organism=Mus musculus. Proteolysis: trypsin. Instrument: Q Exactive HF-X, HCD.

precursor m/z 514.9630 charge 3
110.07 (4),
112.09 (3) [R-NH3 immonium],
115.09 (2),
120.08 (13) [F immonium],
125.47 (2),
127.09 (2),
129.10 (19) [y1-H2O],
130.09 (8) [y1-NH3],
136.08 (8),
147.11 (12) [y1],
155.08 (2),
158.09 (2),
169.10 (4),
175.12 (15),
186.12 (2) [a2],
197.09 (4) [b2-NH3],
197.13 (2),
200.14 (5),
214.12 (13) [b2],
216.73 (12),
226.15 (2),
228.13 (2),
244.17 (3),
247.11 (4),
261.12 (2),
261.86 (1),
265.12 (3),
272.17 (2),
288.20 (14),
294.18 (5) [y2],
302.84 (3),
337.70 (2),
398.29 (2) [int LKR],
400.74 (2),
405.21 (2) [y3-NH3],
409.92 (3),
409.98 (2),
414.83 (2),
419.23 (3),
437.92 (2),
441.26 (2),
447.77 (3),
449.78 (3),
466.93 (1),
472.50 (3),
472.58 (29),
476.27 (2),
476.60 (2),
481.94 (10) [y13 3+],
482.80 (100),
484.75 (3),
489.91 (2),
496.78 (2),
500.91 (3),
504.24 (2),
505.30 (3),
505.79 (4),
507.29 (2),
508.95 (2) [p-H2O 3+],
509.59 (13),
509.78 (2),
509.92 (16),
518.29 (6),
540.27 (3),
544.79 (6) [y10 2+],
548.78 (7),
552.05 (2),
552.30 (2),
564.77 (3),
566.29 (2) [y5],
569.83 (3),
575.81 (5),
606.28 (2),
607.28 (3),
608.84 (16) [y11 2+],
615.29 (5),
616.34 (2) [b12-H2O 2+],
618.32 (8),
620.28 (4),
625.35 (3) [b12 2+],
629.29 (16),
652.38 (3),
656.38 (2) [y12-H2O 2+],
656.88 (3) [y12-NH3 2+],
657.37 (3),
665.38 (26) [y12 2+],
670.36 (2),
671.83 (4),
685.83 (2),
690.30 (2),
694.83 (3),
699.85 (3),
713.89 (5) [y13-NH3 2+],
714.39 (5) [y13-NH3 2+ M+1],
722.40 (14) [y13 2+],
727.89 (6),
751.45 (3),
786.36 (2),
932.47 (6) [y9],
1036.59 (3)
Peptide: VNLKRPPTAGSQFK (confident)
Modifications: none | Precursor mass error: -0.4 ppm | Explained intensity: 31% | Bond coverage: 8 of 13 | From protein: Unconventional myosin-Ib (Myo1b, P46735) | Location: 562-575 | Taxon: Mus musculus